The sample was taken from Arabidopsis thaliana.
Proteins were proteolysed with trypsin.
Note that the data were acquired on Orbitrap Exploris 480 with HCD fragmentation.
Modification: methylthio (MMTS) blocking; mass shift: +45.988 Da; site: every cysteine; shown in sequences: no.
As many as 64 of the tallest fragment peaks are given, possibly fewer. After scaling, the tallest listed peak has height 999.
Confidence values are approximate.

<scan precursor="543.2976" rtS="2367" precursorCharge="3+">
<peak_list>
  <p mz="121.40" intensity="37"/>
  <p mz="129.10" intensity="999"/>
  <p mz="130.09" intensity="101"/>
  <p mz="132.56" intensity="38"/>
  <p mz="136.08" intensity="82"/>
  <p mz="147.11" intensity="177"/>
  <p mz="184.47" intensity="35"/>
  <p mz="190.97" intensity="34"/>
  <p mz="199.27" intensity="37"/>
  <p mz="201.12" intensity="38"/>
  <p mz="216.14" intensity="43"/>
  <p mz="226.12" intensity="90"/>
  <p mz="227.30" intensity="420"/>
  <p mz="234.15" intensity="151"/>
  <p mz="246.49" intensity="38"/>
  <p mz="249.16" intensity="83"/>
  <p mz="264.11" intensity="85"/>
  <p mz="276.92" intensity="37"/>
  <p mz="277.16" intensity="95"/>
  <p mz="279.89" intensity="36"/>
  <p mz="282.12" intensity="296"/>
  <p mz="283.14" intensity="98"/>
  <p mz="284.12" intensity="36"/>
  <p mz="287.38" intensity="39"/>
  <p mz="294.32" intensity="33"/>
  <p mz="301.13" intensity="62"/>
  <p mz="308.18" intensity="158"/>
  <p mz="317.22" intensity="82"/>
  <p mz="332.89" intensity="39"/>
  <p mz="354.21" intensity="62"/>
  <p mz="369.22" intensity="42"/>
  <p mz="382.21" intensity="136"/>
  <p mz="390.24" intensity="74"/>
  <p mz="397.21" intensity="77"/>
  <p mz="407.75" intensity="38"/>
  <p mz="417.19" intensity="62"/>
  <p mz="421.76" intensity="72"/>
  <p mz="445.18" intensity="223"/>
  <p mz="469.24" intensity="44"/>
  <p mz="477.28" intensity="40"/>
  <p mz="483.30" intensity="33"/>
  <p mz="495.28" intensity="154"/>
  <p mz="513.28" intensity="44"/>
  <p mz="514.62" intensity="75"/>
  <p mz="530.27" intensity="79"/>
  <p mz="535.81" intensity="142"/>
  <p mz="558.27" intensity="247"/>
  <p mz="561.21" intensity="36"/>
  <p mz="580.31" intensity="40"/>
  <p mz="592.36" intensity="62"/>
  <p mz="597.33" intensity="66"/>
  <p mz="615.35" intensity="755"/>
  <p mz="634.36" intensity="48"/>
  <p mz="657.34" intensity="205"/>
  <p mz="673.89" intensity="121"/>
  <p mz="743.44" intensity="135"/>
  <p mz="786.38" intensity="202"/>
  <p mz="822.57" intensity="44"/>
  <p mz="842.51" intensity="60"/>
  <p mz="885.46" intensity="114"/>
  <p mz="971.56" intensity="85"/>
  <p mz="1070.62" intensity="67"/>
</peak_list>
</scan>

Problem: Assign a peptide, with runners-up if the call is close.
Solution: SGHYIVEVKPQGVSK, very high, 99%

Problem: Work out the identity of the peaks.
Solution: 129.10 = y1-H2O; 130.09 = y1-NH3; 132.56 = b3-H2O^2; 136.08 = imm. Y; 147.11 = y1; 216.14 = y2-H2O; 226.12 = internal PQ; 234.15 = y2; 249.16 = internal YI-CO; 264.11 = b3-H2O; 277.16 = internal YI; 282.12 = b3; 283.14 = internal PQG; 301.13 = internal HY; 308.18 = y6^2; 354.21 = internal KPQ; 382.21 = internal PQGV; 390.24 = y4; 417.19 = a4; 421.76 = y8^2; 445.18 = b4; 469.24 = internal PQGVS; 477.28 = y9-H2O^2; 495.28 = y13^3; 513.28 = internal HYIV; 530.27 = a5; 535.81 = y10^2; 558.27 = b5; 592.36 = y11^2; 597.33 = y6-H2O; 615.35 = y6; 657.34 = b6; 673.89 = y12^2; 743.44 = y7; 786.38 = b7; 842.51 = y8; 885.46 = b8; 971.56 = y9; 1070.62 = y10